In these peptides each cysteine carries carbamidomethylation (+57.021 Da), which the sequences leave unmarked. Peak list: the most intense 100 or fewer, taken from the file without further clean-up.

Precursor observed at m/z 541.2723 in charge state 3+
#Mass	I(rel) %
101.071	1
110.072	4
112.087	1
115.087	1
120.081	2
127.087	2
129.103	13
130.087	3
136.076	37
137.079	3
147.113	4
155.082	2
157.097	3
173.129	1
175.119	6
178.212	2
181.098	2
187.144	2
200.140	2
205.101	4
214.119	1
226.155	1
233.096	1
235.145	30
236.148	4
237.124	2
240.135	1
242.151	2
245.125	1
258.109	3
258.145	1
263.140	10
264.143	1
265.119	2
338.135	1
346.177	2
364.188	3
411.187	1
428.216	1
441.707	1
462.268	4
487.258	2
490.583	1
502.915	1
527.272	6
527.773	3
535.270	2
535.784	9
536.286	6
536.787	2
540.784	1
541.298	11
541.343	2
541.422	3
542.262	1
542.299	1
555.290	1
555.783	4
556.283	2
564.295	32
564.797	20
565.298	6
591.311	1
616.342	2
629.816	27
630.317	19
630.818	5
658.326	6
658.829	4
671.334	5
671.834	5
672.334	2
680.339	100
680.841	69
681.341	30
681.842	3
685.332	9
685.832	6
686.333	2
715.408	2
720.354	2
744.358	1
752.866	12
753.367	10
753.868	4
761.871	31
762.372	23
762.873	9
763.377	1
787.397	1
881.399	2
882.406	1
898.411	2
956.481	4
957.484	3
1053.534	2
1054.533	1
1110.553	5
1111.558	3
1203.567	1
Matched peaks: no ion series assigned
Peptide call: none found

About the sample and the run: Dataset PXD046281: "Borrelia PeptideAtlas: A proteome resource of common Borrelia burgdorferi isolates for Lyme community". The sample was prepared from Borreliella burgdorferi. Conditions of this sample: run type: fraction series; strain: B31-5A4; extract: total proteome, high pH reversed-phase fractionation; fraction: fraction 14.